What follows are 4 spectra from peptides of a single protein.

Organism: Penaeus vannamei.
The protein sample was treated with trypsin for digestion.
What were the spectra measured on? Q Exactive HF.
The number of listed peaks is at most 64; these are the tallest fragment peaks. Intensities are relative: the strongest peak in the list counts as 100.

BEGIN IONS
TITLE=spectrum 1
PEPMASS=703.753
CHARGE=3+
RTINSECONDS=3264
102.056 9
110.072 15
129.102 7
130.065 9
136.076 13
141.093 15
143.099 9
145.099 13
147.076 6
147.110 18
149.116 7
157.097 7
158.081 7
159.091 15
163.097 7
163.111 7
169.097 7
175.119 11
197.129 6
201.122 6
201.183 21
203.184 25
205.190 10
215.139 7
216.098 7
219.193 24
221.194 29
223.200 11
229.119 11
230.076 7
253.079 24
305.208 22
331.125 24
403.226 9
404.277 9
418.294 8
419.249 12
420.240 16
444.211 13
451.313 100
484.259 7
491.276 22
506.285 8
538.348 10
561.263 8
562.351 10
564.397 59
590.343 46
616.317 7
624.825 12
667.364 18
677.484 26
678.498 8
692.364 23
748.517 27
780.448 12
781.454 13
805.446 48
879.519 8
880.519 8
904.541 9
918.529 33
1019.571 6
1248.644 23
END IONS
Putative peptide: (+304.21)-NSWLLTNDIALIK(+304.21)
Chance of being right: 99%
Matched peaks: immonium W = 159.091 | whole tag = 305.208 | int(TND) = 331.125 | b1 = 419.249 | y1 = 451.313 | b2 = 506.285 | y2 = 564.397 | y3 = 677.484 | b3 = 692.364 | y4 = 748.517 | b4 = 805.446 | b5 = 918.529 | b6 = 1019.571 | b8 = 1248.644

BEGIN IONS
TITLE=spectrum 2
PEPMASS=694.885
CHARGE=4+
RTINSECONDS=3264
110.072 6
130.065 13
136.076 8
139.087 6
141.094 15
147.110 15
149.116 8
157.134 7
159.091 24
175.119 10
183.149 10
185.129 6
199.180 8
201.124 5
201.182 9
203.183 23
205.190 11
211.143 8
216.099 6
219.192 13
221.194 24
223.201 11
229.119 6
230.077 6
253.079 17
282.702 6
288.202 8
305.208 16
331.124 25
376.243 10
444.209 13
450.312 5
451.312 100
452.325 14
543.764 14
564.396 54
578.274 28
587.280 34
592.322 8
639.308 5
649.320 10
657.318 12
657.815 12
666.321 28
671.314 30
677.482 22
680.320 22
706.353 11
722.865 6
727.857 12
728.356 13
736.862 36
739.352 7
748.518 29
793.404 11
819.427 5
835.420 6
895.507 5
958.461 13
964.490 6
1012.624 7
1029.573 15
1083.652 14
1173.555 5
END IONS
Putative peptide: (+304.21)-THENWNSWLLTNDIALIK(+304.21)
Chance of being right: 99%
Matched peaks: immonium H = 110.072 | int(IA-CO) = 157.134 | immonium W = 159.091 | int(IA) = 185.129 | int(DI-CO) = 201.124 | int(TN) = 216.099 | int(DI) = 229.119 | int(ND) = 230.077 | y2++ = 282.702 | int(TND) = 331.124 | int(LTND) = 444.209 | y1 = 451.312 | b6++ = 543.764 | y2 = 564.396 | b7-H2O++ = 578.274 | b7++ = 587.280 | b8-H2O++ = 671.314 | y3 = 677.482 | b8++ = 680.320 | b9-H2O++ = 727.857 | b9-H2O++ M+1 = 728.356 | b9++ = 736.862 | y4 = 748.518 | b10++ = 793.404 | b11-NH3++ = 835.420 | b13++ = 958.461 | b7 = 1173.555

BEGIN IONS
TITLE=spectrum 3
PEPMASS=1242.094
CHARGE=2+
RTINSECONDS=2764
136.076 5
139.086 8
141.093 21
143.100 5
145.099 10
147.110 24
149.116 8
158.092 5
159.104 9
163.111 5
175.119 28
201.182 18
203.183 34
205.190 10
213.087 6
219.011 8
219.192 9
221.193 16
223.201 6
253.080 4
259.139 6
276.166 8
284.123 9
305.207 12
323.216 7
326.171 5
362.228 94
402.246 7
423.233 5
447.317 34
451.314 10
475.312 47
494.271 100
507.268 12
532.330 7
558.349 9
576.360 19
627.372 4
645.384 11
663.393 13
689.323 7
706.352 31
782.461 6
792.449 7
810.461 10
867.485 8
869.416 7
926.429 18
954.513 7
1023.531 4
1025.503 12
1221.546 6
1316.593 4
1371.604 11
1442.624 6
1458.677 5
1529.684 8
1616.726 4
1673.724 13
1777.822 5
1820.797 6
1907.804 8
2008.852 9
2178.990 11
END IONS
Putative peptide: (+304.21)-GITSFGSSAGC(+57.02)EVGYPDAFTR
Chance of being right: 99%
Matched peaks: immonium Y = 136.076 | y1-NH3 = 158.092 | y1 = 175.119 | int(PD) = 213.087 | y2-NH3 = 259.139 | y2 = 276.166 | int(PDA) = 284.123 | b1 = 362.228 | y3 = 423.233 | a2 = 447.317 | b2 = 475.312 | y4 = 494.271 | b3-H2O = 558.349 | b3 = 576.360 | b4-H2O = 645.384 | b4 = 663.393 | y6-NH3 = 689.323 | y6 = 706.352 | b5-H2O = 792.449 | b5 = 810.461 | b6 = 867.485 | y7 = 869.416 | y8 = 926.429 | b7 = 954.513 | b8-H2O = 1023.531 | y9 = 1025.503 | y12 = 1371.604 | y13 = 1442.624 | b12 = 1458.677 | y14 = 1529.684 | y15 = 1616.726 | y16 = 1673.724 | b15 = 1777.822 | y17 = 1820.797 | y18 = 1907.804 | y19 = 2008.852

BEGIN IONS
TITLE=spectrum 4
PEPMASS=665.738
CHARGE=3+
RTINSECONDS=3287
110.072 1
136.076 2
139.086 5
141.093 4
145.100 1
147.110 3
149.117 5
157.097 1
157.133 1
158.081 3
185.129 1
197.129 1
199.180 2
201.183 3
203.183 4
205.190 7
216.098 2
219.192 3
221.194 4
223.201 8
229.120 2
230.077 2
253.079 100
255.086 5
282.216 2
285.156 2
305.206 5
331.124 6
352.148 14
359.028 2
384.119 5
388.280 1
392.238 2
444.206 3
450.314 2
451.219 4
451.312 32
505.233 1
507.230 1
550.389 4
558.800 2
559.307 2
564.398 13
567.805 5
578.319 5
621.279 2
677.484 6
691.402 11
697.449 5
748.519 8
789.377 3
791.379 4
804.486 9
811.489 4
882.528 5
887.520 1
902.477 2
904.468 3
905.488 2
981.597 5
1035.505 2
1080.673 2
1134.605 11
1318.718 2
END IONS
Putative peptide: (+304.21)-SWLLTNDIALIK(+304.21)
Chance of being right: 99%
Matched peaks: int(TND) = 331.124 | b1 = 392.238 | int(LTND) = 444.206 | y1 = 451.312 | y2 = 564.398 | b2 = 578.319 | y3 = 677.484 | b3 = 691.402 | y4 = 748.519 | b4 = 804.486 | b5-H2O = 887.520 | b7 = 1134.605 | b9 = 1318.718

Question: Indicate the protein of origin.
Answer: Chymotrypsin BII (P36178).

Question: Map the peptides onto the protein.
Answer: THENWNSWLLTNDIALIK (120-137), NSWLLTNDIALIK (125-137), SWLLTNDIALIK (126-137), GITSFGSSAGCEVGYPDAFTR (235-255).

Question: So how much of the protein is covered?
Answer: Sequence coverage is 14% (39 of 271 residues).